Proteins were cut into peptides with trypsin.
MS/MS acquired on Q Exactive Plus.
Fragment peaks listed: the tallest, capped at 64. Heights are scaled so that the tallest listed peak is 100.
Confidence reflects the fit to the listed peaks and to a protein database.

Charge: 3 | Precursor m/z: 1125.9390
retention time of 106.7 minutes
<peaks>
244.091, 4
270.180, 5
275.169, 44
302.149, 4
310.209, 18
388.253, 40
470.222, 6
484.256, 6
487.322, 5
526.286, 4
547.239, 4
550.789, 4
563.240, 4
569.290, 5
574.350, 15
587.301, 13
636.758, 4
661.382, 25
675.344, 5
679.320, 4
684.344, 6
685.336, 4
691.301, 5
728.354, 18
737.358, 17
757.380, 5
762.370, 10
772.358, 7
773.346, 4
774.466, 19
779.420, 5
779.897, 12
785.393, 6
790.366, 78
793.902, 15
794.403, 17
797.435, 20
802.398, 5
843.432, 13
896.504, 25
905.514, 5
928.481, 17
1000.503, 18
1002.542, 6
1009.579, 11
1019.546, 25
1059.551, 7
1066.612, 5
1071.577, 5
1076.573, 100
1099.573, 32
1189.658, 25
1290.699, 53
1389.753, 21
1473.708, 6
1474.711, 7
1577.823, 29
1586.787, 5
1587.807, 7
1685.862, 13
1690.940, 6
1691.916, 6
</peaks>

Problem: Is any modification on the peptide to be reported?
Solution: No modifications to list.

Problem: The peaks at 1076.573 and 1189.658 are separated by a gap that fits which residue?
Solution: The two peaks differ by 113.085; this matches leucine or isoleucine (L/I), residue mass 113.084.

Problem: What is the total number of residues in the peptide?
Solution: A total of 33 residues.

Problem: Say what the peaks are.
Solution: y3 +AGK (275.17), y4 +L (388.25), y5 +V (487.32), y6 +S (574.35), y7 +S (661.38), y8 +L (774.47), y9 +M (905.51), y10 +N (1019.55), y11 +G (1076.57), y12 +L (1189.66), y13 +T (1290.70), y14 +V (1389.75), y16 +GM (1577.82), b5 (563.24), b6 +Q (691.30), b7 +V (790.37), b9 +PI (1000.50), b10 +V (1099.57), b14 (1473.71), b14++ (737.36), b15 +L (1586.79), b15++ (793.90), b16 +V (1685.86), b16++ (843.43), b18++ +LG (928.48), y11-NH3 (1059.55), b7-H2O (772.36), b7-NH3 (773.35), b14-H2O++ (728.35), b15-NH3++ (785.39), a7 (762.37), a10 (1071.58), int(DQ) (244.09), int(GLV) (270.18), int(LGM) (302.15), int(VPI) (310.21), int(PIVSE) (526.29), b15++ iso1 (794.40), b14 iso1 (1474.71)

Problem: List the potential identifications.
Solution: DKGFDQVPIVSETGLVLGMVTLGNMLSSVLAGK - 99%

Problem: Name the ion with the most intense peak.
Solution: The m/z 1076.573 peak is y11, meaning the last 11 residues (GNMLSSVLAGK), charge 1+.

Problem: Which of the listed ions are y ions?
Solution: y3, y4, y5, y6, y7, y8, y9, y10, y11, y12, y13, y14 and y16.

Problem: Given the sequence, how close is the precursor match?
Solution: Against the calculated m/z of 1125.9349, the error is +3.6 ppm.